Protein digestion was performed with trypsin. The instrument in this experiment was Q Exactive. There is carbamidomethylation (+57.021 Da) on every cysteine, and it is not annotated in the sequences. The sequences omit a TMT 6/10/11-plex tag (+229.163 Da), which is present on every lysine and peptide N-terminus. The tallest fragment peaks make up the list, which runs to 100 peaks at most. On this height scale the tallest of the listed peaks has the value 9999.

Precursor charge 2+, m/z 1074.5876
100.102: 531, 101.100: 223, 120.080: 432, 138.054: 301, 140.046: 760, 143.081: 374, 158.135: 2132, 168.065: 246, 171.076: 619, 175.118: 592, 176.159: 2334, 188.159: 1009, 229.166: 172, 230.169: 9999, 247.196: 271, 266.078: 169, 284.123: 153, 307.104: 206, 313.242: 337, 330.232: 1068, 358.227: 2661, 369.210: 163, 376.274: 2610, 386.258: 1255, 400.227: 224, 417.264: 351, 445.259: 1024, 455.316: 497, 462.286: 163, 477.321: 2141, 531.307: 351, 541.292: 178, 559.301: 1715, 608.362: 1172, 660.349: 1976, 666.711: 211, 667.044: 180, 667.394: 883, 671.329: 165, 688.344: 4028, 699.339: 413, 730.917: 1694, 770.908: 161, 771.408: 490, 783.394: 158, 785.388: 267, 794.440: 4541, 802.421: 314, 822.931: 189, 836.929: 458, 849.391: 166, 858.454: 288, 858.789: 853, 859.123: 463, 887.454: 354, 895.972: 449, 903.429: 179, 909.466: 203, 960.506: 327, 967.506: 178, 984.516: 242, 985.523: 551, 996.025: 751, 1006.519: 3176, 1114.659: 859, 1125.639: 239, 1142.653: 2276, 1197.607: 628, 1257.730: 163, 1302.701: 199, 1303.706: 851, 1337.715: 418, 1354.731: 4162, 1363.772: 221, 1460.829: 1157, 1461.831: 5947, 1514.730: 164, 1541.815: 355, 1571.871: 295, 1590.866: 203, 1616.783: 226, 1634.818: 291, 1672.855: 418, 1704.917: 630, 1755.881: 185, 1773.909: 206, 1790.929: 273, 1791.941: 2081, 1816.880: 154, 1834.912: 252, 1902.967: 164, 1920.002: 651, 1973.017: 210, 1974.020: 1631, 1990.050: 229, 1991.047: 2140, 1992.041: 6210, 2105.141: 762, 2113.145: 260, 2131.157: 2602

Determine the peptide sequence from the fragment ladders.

Precursor: m/z 1074.5876; charge: 2+; neutral mass: 2147.161 Da.

y series read C-terminus first; origin at water plus a proton (19.018):
y1 376.274: +357.256 = K(+229.16)
y2 477.321: +101.047 = T
y3 608.362: +131.041 = M
y4 794.440: +186.078 = W
y5 909.466: +115.026 = D
y6 1006.519: +97.053 = P
y7 1363.772: +357.253 = K(+229.16)
y8 1460.829: +97.057 = P
y? 1790.929: +330.100 = a stretch that the mass alone does not identify
Delta mass, final y ion to intact peptide (MH+): 357.24 = Q with the terminal +229.16

The b series is read from the N-terminus and starts from a proton (1.007):
b1 358.227: +357.220 = Q with the terminal +229.16
b2 445.259: +87.032 = S
b3 559.301: +114.042 = N
b4 688.344: +129.043 = E
b5 785.388: +97.044 = P
b6 1142.653: +357.265 = K(+229.16)
b8 1354.731: +212.078 = a gap that may be D + P (this step gives no order)

Match = QSNEPKPDWMTK, mass (calc.) = 2147.165 Da.

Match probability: 99%
Peak annotations: intact tag 230.169, a1 330.232, b1 358.227, y1 376.274, a2 417.264, b2 445.259, y2 477.321, a3 531.307, b3-H2O 541.292, b3 559.301, y3 608.362, a4 660.349, internal PKPD 667.394, b4 688.344, y8(2+) 730.917, b9(2+) 770.908, b5 785.388, y4 794.440, y11-NH3(2+) 887.454, y11(2+) 895.972, y5 909.466, internal PKPDWM 984.516, y6 1006.519, a6 1114.659, b6 1142.653, b8-NH3 1337.715, b8 1354.731, y7 1363.772, y8 1460.829, y9-H2O 1571.871, b11-NH3 1755.881, y11-NH3 1773.909, y11 1790.929